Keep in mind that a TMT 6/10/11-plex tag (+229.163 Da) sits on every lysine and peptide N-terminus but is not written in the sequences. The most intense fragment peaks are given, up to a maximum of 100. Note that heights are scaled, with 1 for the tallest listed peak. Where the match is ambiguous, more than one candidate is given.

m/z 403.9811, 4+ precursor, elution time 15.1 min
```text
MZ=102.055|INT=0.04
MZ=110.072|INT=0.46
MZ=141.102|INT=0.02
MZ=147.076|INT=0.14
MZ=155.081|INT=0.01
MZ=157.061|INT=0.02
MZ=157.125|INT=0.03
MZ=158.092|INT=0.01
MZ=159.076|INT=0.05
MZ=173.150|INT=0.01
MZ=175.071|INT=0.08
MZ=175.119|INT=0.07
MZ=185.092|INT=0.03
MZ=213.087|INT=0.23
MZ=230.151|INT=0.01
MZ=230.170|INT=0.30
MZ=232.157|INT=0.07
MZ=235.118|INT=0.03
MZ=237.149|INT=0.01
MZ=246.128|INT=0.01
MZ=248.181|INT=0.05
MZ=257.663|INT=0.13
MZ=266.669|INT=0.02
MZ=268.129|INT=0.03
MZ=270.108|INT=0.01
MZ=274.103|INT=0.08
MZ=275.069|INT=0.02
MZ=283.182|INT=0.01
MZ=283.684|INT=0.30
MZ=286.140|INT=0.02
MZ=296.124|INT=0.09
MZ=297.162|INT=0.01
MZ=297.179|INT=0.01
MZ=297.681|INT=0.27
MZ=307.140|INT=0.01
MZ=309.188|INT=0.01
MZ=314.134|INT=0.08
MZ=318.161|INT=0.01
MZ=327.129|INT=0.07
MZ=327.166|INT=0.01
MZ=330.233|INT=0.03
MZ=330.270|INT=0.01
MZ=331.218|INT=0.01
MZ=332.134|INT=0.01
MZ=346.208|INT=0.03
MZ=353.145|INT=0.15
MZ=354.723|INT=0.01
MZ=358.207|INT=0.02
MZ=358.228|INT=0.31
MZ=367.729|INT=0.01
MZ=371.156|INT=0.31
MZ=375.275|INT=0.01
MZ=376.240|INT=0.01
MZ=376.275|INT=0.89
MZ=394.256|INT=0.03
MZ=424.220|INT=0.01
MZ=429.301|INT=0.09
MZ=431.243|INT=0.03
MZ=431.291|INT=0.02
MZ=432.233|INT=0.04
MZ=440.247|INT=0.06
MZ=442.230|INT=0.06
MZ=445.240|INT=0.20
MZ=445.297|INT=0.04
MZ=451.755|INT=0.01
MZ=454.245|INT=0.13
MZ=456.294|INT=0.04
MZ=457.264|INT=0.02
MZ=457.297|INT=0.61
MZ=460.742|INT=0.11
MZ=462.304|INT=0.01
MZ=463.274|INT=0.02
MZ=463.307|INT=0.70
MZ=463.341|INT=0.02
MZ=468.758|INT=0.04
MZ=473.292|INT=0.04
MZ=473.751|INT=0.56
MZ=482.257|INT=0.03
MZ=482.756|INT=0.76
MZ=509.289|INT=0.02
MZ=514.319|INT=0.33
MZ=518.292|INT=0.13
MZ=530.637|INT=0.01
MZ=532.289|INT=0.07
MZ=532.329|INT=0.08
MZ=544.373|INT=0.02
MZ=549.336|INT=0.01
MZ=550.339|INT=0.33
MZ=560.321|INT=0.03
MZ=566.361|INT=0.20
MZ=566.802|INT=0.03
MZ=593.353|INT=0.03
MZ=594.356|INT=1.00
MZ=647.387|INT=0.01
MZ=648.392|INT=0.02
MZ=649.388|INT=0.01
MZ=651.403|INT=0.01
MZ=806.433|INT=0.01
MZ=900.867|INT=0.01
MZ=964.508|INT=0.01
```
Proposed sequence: QVHPDTGVSSK - 0.99
PTMs: only the fixed ones | Precursor error: -2.1 ppm | Cleavages seen: 10 of 10 | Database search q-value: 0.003 | Protein match: Histone H2B (A0A0N7G737) | Protein positions: 45-55 | Neutral mass: 1611.895 Da
Identified fragments: 110.07 H immonium; 147.08 int(SS-CO); 157.06 int(SS-H2O); 159.08 int(TG); 175.07 int(SS); 185.09 int(PD-CO); 213.09 int(PD); 230.17 intact tag; 232.16 y2++; 235.12 int(HP); 266.67 y3-H2O++; 274.10 int(DTG); 296.12 int(PDT-H2O); 297.68 b3++; 314.13 int(PDT); 330.23 a1+; 346.21 b4++; 358.23 b1+; 371.16 int(PDTG); 376.28 y1+; 429.30 a2+; 445.24 b6-H2O++; 445.30 y2-H2O+; 454.25 b6++; 457.30 b2+; 463.31 y2+; 473.75 b7-H2O++; 482.76 b7++; 532.29 b8++; 532.33 y3-H2O+; 550.34 y3+; 566.36 a3+; 566.80 b9-H2O++; 594.36 b3+; 806.43 b5+; 964.51 b7+

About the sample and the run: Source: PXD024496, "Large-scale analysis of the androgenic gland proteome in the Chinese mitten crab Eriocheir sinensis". The sample is from Eriocheir sinensis. Recorded for this sample: material: androgenic gland. Digestion was done with trypsin. Measured on Q Exactive HF (HCD).